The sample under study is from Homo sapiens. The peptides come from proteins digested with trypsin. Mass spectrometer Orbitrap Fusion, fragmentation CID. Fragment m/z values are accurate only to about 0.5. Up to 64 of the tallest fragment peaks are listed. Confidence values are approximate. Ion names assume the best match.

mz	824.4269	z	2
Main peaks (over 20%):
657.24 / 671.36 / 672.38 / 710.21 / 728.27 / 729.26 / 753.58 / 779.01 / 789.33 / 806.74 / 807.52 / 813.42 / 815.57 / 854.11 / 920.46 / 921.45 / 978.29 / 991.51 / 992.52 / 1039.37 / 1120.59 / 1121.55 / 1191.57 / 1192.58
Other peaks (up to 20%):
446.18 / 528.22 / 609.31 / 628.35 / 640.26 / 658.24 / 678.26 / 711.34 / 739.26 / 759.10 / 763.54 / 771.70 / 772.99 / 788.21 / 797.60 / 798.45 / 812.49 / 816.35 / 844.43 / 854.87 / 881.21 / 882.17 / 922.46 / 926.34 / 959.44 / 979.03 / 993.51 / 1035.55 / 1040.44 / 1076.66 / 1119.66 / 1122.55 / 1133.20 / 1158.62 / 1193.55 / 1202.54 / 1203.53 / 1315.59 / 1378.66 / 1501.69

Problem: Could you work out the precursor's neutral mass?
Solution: 1646.839 Da, the result of (m/z minus 1.00728) times 2.

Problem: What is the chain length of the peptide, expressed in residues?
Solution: 15 residues long.

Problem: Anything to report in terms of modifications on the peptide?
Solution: No, none.

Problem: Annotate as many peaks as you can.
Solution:
446.18 y(3)
609.31 y(4)
920.46 y(7)
991.51 y(8)
1120.59 y(9)
1191.57 y(10)
753.58 y(13)++
789.33 y(14)++
528.22 b(6)
657.24 b(7)
728.27 b(8)
926.34 b(10)
1039.37 b(11)
1202.54 b(12)
1315.59 b(13)
1501.69 b(14)
640.26 b(7)-NH3
710.21 b(8)-H2O
815.57 p-H2O++
658.24 b(7) isotope
729.26 b(8) isotope
921.45 y(7) isotope
992.52 y(8) isotope
1040.44 b(11) isotope
1121.55 y(9) isotope
1203.53 b(12) isotope

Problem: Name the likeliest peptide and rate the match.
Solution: AAQGEAEAPTLYLWK - near certain

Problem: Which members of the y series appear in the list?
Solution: y3, y4, y7, y8, y9, y10, y13 and y14.

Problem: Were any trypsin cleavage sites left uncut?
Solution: It has none.